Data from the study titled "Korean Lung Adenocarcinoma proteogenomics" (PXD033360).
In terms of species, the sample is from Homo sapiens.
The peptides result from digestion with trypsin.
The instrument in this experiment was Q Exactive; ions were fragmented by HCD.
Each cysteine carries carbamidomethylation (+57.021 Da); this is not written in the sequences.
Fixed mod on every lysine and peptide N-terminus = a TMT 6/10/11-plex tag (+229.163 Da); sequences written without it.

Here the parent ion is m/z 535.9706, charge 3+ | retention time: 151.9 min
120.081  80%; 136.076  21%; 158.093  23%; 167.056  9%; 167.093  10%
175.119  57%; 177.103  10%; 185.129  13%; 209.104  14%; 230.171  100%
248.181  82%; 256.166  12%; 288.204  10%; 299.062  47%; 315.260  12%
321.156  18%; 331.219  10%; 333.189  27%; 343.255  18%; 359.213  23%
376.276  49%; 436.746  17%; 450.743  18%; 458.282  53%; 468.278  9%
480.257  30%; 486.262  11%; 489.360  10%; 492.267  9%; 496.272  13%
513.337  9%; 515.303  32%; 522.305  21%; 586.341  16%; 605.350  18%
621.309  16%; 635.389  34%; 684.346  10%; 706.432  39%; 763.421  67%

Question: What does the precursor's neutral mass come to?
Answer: The calculation (m/z − 1.00728) × 3 returns 1604.890 Da.

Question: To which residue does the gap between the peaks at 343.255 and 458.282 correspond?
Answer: Here the gap is 115.027, a match for aspartate (D) with its residue mass of 115.027.

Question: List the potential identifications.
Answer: IDFTGHALALYR (99%)

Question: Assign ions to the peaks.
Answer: {"120.08": "F immonium", "136.08": "Y immonium", "158.09": "y_1-NH3", "175.12": "y_1", "185.13": "int(AL)", "209.10": "int(HA)", "230.17": "intact tag", "256.17": "int(ALA)", "315.26": "a_1", "321.16": "y_2-NH3", "343.26": "b_1", "450.74": "b_6(2+)", "458.28": "b_2", "486.26": "b_7(2+)", "522.31": "y_4", "605.35": "b_3", "635.39": "y_5", "706.43": "y_6", "763.42": "b_5"}